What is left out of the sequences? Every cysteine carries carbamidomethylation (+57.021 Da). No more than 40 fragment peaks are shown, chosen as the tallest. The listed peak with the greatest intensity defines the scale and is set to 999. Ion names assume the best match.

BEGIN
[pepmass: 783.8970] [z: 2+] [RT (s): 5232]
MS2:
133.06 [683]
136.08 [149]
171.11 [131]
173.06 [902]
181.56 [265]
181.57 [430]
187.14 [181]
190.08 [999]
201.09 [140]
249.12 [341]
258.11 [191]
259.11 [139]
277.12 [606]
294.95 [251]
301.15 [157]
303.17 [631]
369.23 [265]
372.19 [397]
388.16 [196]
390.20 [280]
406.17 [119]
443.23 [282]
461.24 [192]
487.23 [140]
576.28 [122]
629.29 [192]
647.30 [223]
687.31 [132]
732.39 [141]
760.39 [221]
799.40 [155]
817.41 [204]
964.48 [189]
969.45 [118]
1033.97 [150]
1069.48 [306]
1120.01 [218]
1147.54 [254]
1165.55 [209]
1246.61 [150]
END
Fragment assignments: [(133.06, "y1 +N"), (190.08, "y2 +G"), (303.17, "y3 +I"), (277.12, "b2 +EF"), (390.20, "b3 +L"), (461.24, "b4 +A"), (647.30, "b6 +EG"), (760.39, "b7 +L"), (817.41, "b8 +G"), (964.48, "b9 +F"), (1165.55, "b11 +NS"), (173.06, "y2-17"), (259.11, "b2-18"), (372.19, "b3-18"), (443.23, "b4-18"), (629.29, "b6-18"), (799.40, "b8-18"), (1147.54, "b11-18"), (1246.61, "b12-18"), (249.12, "a2"), (732.39, "a7"), (171.11, "GL internal"), (201.09, "AE internal"), (258.11, "AEG internal"), (301.15, "NSV internal"), (406.17, "GFNS internal")]
Top hit: EFLAEGLGFNSVIGN (almost certain)
Calculated mass: 1565.7726 Da
Mass error: +4.4 ppm
Cleavages seen: 11 of 14
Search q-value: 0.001
Protein's organism: Saccharomyces cerevisiae

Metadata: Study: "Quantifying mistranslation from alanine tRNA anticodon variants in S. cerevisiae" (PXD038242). Organism of origin: Saccharomyces cerevisiae. Experimental condition: material: cells; medium: medium lacking leucine and uracil. Digested with trypsin. Fragment spectra were generated by HCD and measured on Orbitrap Eclipse.